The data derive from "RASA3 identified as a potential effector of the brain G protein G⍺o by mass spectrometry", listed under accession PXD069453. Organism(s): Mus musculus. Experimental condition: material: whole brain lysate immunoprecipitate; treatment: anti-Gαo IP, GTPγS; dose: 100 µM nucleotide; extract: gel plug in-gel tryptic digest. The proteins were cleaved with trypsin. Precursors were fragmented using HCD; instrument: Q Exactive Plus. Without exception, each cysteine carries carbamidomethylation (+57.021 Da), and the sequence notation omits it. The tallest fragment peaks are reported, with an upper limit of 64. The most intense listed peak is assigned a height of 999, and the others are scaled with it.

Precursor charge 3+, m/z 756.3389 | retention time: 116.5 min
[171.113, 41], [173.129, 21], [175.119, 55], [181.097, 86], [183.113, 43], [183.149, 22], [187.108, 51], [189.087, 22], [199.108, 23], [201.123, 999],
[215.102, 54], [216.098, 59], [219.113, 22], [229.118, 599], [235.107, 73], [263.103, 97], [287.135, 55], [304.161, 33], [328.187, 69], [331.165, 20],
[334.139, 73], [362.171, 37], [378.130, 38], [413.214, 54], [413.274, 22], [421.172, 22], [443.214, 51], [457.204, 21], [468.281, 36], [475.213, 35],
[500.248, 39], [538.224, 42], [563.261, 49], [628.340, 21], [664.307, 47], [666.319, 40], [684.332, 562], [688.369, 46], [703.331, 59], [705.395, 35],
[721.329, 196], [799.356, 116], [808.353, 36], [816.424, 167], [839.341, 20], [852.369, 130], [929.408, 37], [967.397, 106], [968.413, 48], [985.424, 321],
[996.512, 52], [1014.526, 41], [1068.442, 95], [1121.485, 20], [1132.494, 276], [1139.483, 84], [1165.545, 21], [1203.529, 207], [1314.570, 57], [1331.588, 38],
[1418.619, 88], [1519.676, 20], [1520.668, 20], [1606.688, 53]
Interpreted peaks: 201.123 a2, 229.118 b2, 684.332 y6, 985.424 y9, 1132.494 y10, 1203.529 y11, 799.356 y7, 263.103 int(DF), 1418.619 y13, 235.107 int(DF-CO), 334.139 int(DFA), 328.187 b3, 216.098 int(SQ), 1314.570 y12-NH3, 287.135 int(SQA), 215.102 int(VD), 413.214 y3, 1606.688 y15, 187.108 int(VD-CO), 443.214 b4, 538.224 int(PSSHE), 666.319 y6-H2O, 500.248 y4, 1331.588 y12, 362.171 int(VDF), 189.087 int(ST), 219.113 int(FA), 421.172 int(DFAS), 1520.668 y14 M+1, 1519.676 y14
Putative peptide: DLVDFASTSQAFGEDPSSHEK
Estimated probability: 99%
Next best: none in contention
Mods: none
Chemical formula: C97H143N25O38
Theoretical neutral mass: 2266.0026 Da
Error: -3.4 ppm
Matched intensity: 70%
Bond coverage: 14 of 20
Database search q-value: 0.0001
From protein: Calmin (Clmn, Q8C5W0)
Location: 579-599
Species: Mus musculus
Observed mass: 2265.995 Da
Residues the ladder does not order: D1-L2, F5-A6, G13-E14, P16-S17, H19-K21
Further peaks fit a co-eluting peptide: IPSAVGYQPTLATDMGTMQER/3 at m/z 756.03, with 175.119 y1, 304.161 y2, 468.281 b5, 563.261 y4, 664.307 y5, 688.369 b7, 721.329 y6, 816.424 b8, 852.369 y7, 967.397 y8, 1014.526 b10, 1068.442 y9, 1139.483 y10